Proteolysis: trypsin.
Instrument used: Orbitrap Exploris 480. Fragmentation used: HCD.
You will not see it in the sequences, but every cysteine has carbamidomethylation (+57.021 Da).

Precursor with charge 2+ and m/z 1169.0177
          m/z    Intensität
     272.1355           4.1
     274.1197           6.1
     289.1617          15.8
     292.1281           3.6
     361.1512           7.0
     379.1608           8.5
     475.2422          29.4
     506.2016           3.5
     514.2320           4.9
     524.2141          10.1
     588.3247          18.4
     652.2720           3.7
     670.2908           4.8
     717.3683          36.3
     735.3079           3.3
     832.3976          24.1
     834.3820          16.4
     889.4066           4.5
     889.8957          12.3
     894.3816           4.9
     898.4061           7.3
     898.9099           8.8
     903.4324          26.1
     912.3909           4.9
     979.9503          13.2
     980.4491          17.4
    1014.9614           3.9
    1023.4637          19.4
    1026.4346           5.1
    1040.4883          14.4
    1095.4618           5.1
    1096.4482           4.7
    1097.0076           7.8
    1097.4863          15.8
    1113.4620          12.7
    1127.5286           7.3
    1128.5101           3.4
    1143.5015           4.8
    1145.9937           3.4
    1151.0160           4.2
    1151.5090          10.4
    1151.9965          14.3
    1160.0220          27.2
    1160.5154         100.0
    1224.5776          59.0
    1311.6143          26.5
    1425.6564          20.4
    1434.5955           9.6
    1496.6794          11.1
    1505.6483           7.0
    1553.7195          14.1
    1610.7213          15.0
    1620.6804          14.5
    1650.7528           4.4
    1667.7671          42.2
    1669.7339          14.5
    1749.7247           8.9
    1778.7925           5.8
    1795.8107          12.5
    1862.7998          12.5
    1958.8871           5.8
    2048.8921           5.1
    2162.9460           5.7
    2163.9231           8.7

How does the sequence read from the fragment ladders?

In neutral form, the 2+ precursor at m/z 1169.0177 has a mass of 2336.021 Da.

y ions, from the C-terminus, starting at water plus a proton (19.018):
y2 289.1617: +270.1439 = perhaps N + R (order unknown)
y3 475.2422: +186.0805 = W
y4 588.3247: +113.0825 = L/I
y5 717.3683: +129.0436 = E
y6 832.3976: +115.0293 = D
y7 903.4324: +71.0348 = A
y8 1040.4883: +137.0559 = H
y9 1127.5286: +87.0403 = S
y10 1224.5776: +97.0490 = P
y11 1311.6143: +87.0367 = S
y12 1425.6564: +114.0421 = N
y13 1496.6794: +71.0230 = A
y14 1553.7195: +57.0401 = G
y15 1610.7213: +57.0018 = G
y17 1795.8107: +185.0894 = perhaps A + N, or G + Q (order unknown)
y18 1958.8871: +163.0764 = Y
The gap from the last y ion to the whole peptide (MH+) is 378.14, which corresponds to a gap (residues unknown)

From the N-terminus, the b series, with one proton (1.007) as its origin:
b 292.1281: +291.1208 = perhaps Q + Y (order unknown)
b 379.1608: +87.0327 = S
b 670.2908: +291.1300 = perhaps Q + Y (order unknown)
b 912.3909: +242.1001 = perhaps N + Q (order unknown)
b 1026.4346: +114.0437 = N
b 1113.4620: +87.0274 = S
b 1434.5955: +321.1335 = a gap (residues unknown)
b 1505.6483: +71.0528 = A
b 1620.6804: +115.0321 = D
b 1749.7247: +129.0443 = E
b 1862.7998: +113.0751 = L/I
b 2048.8921: +186.0923 = W
b 2162.9460: +114.0539 = N
The last b ion falls 156.07 short of MH+ minus water, which corresponds to R

Between the cleavages of b 670.2908 and y 1795.8107, by the precursor mass: 128.07 = Q
Between the cleavages of b 670.2908 and y 1610.7213, by the precursor mass: 57.02 = G

Reading, N- to C-terminus: [291.1208]SYQGGGANSPSHADELWNR (unresolved stretches are given as masses). Any L could be I.

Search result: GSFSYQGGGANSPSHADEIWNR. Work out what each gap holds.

The gap of 291.1208 is GSF, calculated 291.122.
Its calculated mass is 2336.021 Da, and the precursor gives 2336.021.

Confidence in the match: 99%
Fragment assignments:
mz,ion
289.16,y2
475.24,y3
588.32,y4
717.37,y5
832.40,y6
903.43,y7
1040.49,y8
1127.53,y9
1224.58,y10
1311.61,y11
1425.66,y12
1496.68,y13
1553.72,y14
1610.72,y15
1667.77,y16
834.38,y16++
1795.81,y17
898.41,y17++
1958.89,y18
979.95,y18++
1023.46,y19++
1097.01,y20++
292.13,b3
379.16,b4
670.29,b6
912.39,b10
1026.43,b11
1113.46,b12
1434.60,b15
1505.65,b16
1620.68,b17
1749.72,b18
1862.80,b19
2048.89,b20
2162.95,b21
272.14,y2-NH3
1650.75,y16-NH3
1778.79,y17-NH3
889.41,y17-H2O++
889.90,y17-NH3++
1014.96,y19-NH3++
274.12,b3-H2O
361.15,b4-H2O
524.21,b5-H2O
652.27,b6-H2O
894.38,b10-H2O
1095.46,b12-H2O
1096.45,b12-NH3
1160.02,prec-H2O++
1160.52,prec-NH3++
898.91,y17++ iso1
980.45,y18++ iso1